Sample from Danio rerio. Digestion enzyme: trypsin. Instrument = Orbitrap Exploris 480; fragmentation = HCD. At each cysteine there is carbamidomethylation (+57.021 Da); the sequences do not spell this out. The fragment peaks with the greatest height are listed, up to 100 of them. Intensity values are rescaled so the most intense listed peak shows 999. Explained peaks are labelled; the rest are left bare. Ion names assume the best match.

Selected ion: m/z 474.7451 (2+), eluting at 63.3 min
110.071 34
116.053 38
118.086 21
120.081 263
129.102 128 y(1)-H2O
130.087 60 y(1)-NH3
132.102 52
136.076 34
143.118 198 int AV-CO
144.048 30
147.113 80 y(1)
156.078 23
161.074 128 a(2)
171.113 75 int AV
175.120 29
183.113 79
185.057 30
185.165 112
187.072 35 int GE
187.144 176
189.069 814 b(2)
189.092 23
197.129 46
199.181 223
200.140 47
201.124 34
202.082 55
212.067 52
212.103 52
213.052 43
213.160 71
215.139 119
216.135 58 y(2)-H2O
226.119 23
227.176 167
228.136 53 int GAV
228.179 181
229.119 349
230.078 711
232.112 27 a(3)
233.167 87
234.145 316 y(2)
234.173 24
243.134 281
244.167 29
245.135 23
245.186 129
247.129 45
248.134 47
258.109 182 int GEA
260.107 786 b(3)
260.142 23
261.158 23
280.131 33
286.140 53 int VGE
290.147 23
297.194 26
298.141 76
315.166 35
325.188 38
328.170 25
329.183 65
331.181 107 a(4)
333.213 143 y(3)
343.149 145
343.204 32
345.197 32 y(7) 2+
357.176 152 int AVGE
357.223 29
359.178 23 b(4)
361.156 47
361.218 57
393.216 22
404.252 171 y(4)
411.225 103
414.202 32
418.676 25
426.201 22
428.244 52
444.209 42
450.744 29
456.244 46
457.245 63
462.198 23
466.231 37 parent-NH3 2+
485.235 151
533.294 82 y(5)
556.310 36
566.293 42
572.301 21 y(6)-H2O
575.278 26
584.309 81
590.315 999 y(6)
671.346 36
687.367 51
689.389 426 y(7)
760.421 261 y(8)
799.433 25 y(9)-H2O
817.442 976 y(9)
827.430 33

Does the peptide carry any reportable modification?
No.

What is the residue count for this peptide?
10 amino acid residues.

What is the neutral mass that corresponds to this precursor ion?
947.476 Da, the result of (m/z minus 1.00728) times 2.

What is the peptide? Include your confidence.
MGAVGEAVSK - very high

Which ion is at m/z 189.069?
Peak m/z 189.069 -> b(2): the first 2 residues (MG), charge 1+.